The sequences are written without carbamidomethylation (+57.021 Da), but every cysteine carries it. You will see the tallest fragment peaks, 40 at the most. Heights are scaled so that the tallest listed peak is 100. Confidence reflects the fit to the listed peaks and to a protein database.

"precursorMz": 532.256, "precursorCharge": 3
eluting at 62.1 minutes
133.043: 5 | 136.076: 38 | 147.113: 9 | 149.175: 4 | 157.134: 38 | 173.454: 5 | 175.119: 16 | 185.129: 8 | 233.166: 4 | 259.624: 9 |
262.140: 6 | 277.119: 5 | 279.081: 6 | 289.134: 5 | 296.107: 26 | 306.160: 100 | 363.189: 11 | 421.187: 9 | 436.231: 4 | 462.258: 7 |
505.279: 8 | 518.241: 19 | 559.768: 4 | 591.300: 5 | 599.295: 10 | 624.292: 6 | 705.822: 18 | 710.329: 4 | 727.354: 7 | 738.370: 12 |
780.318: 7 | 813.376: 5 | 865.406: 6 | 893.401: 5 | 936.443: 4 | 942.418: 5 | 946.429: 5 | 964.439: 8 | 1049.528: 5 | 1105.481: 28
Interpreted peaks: y1 175.119; y2 306.160; y3 421.187; y4 518.241; y4++ 259.624; y9++ 559.768; y10++ 624.292; y11++ 705.822; b2 185.129; b8 964.439; y2-NH3 289.134; b8-H2O 946.429; a2 157.134; a8 936.443; imm. Y 136.076
Best match: ALYEDRESIPN[Deamidated]MR [confident, 99%]
Elemental formula: C67H107N19O24S
Intensity explained: 59%
Species: Fusobacterium nucleatum

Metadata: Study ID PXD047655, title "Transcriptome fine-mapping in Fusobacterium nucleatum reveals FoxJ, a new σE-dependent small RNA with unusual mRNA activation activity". organism=Fusobacterium nucleatum subsp. nucleatum ATCC 23726. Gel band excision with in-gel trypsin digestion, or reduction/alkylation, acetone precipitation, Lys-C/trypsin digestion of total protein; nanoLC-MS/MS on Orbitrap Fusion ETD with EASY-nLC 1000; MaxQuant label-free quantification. The sample: strain: ATCC 23726; material: cells; genome: NZ_CP028109.1. Enzyme used for proteolysis: trypsin. For these measurements the instrument was Orbitrap Fusion and fragmentation was done by HCD.